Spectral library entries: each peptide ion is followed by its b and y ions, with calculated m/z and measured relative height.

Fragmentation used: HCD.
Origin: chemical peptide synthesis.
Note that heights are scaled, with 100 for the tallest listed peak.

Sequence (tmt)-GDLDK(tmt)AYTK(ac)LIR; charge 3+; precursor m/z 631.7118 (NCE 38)
(175.119,100) = y1 | (630.330,94) = b4 | (402.219,69) = b2 | (661.871,48) = b8++ | (803.972,43) = y11++ | (746.458,34) = y10++ | (803.466,30) = b10++ | (860.008,28) = b11++ | (611.348,24) = b7++ | (494.297,21) = b5++ |
(529.816,19) = b6++ | (906.541,12) = y7 | (835.504,11) = y6 | (515.303,10) = b3 | (672.440,10) = y5 | (287.192,9) = b1 | (288.203,9) = y2 | (401.287,7) = y3 | (571.393,7) = y4 | (689.916,6) = y9++ |
(1221.688,2) = b7

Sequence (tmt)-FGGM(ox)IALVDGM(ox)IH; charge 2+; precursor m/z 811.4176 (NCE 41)
(156.077,100) = y1 | (638.317,17) = b4 | (269.161,15) = y2 | (822.438,14) = b6 | (491.282,9) = b3 | (751.401,9) = b5 | (377.239,8) = b1 | (935.522,7) = b7 | (434.260,4) = b2 | (473.218,3) = y4 |
(623.302,2) = y12++ | (1206.639,2) = b10 | (416.196,1) = y3 | (588.245,1) = y5 | (1034.591,1) = b8

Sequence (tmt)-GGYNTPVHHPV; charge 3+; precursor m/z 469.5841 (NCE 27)
(621.319,100) = b4 | (685.378,79) = y6 | (507.276,64) = b3 | (215.139,57) = y2 | (343.193,57) = y6++ | (722.367,39) = b5 | (596.807,21) = b9++ | (489.257,20) = y4 | (528.277,19) = b8++ | (352.198,18) = y3 |
(344.213,14) = b2 | (588.325,14) = y5 | (393.716,10) = y7++

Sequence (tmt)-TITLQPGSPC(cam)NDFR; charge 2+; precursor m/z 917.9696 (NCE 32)
(322.187,100) = y2 | (1049.447,87) = y9 | (786.492,81) = b5 | (545.350,40) = b3 | (331.218,38) = b1 | (658.434,38) = b4 | (444.302,32) = b2 | (1391.637,22) = y12 | (1177.505,16) = y10 | (808.341,14) = y6 |
(1290.590,14) = y11 | (175.119,13) = y1 | (1027.599,13) = b8 | (1504.721,11) = y13 | (1513.752,11) = b12 | (952.394,7) = y8 | (940.567,5) = b7 | (437.214,3) = y3 | (1660.820,3) = b13 | (551.257,2) = y4 |
(895.373,2) = y7 | (883.545,1) = b6 | (1284.682,1) = b10 | (1398.725,1) = b11

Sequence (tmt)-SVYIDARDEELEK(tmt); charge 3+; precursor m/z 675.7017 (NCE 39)
(609.830,100) = y8++ | (807.445,56) = b5 | (376.276,36) = y1 | (579.334,36) = b3 | (317.202,31) = b1 | (416.271,30) = b2 | (505.318,22) = y2 | (618.402,19) = y3 | (692.418,13) = b4 | (747.445,10) = y4 |
(991.515,6) = y6 | (575.309,5) = b8++ | (876.488,5) = y5 | (878.482,5) = b6 | (517.795,4) = b7++ | (574.311,4) = y7++ | (704.351,3) = b10++ | (805.417,3) = y11++ | (639.830,2) = b9++ | (667.344,2) = y9++ |
(825.415,2) = b12++ | (854.951,1) = y12++